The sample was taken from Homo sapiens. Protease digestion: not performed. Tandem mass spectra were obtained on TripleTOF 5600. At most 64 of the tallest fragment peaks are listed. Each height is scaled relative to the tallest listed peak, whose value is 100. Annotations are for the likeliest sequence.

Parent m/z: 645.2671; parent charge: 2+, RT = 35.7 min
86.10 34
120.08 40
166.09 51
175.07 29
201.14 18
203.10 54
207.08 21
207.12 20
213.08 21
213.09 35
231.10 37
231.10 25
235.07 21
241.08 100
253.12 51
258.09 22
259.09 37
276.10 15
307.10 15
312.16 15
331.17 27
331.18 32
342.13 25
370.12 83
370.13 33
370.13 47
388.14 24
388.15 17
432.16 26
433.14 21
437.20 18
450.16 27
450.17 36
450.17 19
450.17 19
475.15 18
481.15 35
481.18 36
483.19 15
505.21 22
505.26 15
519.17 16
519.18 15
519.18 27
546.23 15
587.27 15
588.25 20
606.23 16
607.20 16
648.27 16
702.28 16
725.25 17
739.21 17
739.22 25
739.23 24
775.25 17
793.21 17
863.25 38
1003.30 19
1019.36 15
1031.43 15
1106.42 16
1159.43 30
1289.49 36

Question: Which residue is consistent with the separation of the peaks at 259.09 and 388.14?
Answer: A gap of 129.05 fits glutamate (E), residue mass 129.04.

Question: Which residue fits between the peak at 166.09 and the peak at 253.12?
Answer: Gap of 87.03 observed, consistent with residue mass 87.03 for serine (S).

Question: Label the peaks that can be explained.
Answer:
mz,ion
86.10,imm(L/I)
120.08,imm(F)
166.09,y1
231.10,a2
241.08,b2-18
253.12,y2
259.09,b2
370.12,b3-18
388.14,b3
450.17,internal SSQM(ox)
588.25,b5
702.28,y6
1031.43,y9
1106.42,b10-18

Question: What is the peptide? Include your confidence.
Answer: EEELSSQM(ox)SSF [very high]

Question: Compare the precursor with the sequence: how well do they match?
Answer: We calculate m/z 645.2637, so the error is +5.2 ppm.

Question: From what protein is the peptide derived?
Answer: Kinesin-like protein KIF2C (KIF2C, Q99661), residues 624 to 634.